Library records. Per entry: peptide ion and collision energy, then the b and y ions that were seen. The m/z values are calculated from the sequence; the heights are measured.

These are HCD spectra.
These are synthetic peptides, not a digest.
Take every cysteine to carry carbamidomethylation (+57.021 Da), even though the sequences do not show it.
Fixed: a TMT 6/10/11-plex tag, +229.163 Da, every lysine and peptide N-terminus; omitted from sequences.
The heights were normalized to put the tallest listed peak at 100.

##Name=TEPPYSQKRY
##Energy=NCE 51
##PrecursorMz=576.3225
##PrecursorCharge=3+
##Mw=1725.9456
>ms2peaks
460.260   100 b2
331.218   30 b1
557.313   23 b3
585.827   5 y7++
1170.647   5 y7
338.182   4 y2
634.353   4 y8++
910.531   3 y5
182.081   2 y1
817.429   2 b5
1073.594   2 y6
904.461   1 b6
1267.700   1 y8
$$$$

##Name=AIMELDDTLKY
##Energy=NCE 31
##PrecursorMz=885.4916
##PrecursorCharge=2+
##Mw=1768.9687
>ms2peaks
794.955   100 b10++
753.471   64 y4
1017.512   63 b7
902.485   59 b6
868.498   55 y5
1356.692   51 y9
674.374   50 b4
301.207   49 b1
414.291   49 b2
983.525   34 y6
1096.609   32 y7
539.339   29 y2
545.332   29 b3
1469.776   29 y10
1225.651   25 y8
787.459   24 b5
1118.560   20 b8
1231.644   17 b9
652.423   13 y3
$$$$

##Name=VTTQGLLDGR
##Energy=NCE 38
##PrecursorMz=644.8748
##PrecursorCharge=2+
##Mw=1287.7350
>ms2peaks
232.140   100 y2
716.414   28 b5
329.239   20 b1
960.511   19 y9
1057.609   18 b8
829.498   16 b6
175.119   11 y1
430.286   9 b2
659.393   8 b4
531.334   7 b3
630.357   6 y6
859.463   6 y8
942.582   4 b7
347.167   3 y3
758.416   3 y7
460.251   2 y4
573.336   1 y5
$$$$

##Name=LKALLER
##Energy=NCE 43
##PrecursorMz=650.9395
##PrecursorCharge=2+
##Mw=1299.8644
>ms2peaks
175.119   100 y1
442.820   43 b4++
343.254   22 b1
563.884   20 b6++
499.362   18 b5++
700.512   17 b2
884.633   15 b4
771.549   14 b3
601.367   9 y5
997.717   8 b5
304.162   7 y2
417.246   7 y3
530.330   7 y4
958.625   5 y6
479.816   2 y6++
$$$$

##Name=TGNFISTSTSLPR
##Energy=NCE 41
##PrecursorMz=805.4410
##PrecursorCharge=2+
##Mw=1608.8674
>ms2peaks
649.351   100 b4
502.282   61 b3
272.172   49 y2
762.435   45 b5
175.119   32 y1
849.467   25 b6
331.218   23 b1
848.447   22 y8
388.239   15 b2
961.531   13 y9
472.288   12 y4
660.367   12 y6
761.415   11 y7
1279.664   11 y12
385.256   10 y3
950.514   10 b7
1108.600   8 y10
573.336   7 y5
1037.547   7 b8
1138.594   6 b9
1225.626   5 b10
1222.643   4 y11
$$$$

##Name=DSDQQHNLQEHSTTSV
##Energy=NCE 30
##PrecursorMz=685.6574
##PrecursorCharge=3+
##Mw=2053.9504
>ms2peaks
584.283   100 b8++
712.834   85 b10++
527.741   69 b7++
781.363   63 b11++
803.373   60 b5
470.720   57 b6++
547.256   56 b3
205.118   38 y2
648.312   35 b9++
824.879   27 b12++
306.166   21 y3
1115.533   20 y10
675.315   19 b4
626.799   16 y11++
1001.490   15 y9
875.403   12 b13++
888.406   10 y8
$$$$

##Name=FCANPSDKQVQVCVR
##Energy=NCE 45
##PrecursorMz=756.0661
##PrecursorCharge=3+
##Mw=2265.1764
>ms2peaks
175.119   100 y1
722.349   97 b4
537.269   94 b2
377.239   69 b1
608.306   53 b3
1021.461   32 b7
623.369   28 y8++
753.892   28 b9++
434.218   25 y3
888.472   23 y7
661.345   22 y5
760.413   22 y6
533.286   19 y4
274.187   17 y2
689.863   14 b8++
1245.730   14 y8
772.924   12 y11++
867.456   9 b11++
803.427   8 b10++
906.434   8 b6
1544.842   8 y11
819.402   6 b5
680.882   5 y9++
$$$$

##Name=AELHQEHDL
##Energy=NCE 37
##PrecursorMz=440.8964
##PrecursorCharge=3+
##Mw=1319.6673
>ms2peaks
430.250   100 b2
543.334   60 b3
404.729   33 b5++
469.251   28 b6++
680.393   23 b4
301.207   21 b1
340.700   18 b4++
132.102   11 y1
384.188   11 y3
247.129   8 y2
937.494   8 b6
808.451   7 b5
537.780   5 b7++
389.678   4 y6++
595.294   3 b8++
513.230   2 y4
641.289   2 y5
778.348   2 y6
$$$$